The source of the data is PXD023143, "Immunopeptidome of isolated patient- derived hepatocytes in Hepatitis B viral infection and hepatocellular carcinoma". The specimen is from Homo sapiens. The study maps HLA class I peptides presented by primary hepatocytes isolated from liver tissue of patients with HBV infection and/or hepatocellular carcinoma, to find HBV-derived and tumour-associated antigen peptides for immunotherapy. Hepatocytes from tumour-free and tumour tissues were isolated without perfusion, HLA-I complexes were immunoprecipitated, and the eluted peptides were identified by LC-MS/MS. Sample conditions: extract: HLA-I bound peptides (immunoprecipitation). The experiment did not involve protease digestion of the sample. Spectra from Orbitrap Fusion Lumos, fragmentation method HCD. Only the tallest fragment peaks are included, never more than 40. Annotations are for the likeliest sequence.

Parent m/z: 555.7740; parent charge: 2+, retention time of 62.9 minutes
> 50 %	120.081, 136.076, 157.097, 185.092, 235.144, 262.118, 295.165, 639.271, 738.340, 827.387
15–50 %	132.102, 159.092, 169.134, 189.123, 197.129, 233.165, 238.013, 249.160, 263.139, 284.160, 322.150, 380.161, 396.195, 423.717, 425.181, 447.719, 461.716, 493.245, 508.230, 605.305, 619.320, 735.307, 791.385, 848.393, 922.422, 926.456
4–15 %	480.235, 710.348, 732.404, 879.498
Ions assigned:
189.123	y2 +VA
827.387	y7
926.456	y8 +V
185.092	b2 +SP
284.160	b3 +V
605.305	b6 +PSH
791.385	b7 +W
396.195	b7^2
922.422	b8 +M
461.716	b8^2
157.097	a2
322.150	PSH internal
508.230	PSHW internal
639.271	PSHWM internal
738.340	PSHWMV internal
159.092	Imm-W
Proposed sequence: SPVPSHWMVA - 0.99
PTMs: none | Molecular formula: C51H75N13O13S | Monoisotopic mass: 1109.5328 Da | Error: +0.6 ppm | Explained intensity: 51% | Bonds covered: 5 of 9 | Protein's organism: Homo sapiens | Order not fixed by the main ion series: S1-P2, P4-H6, V9-A10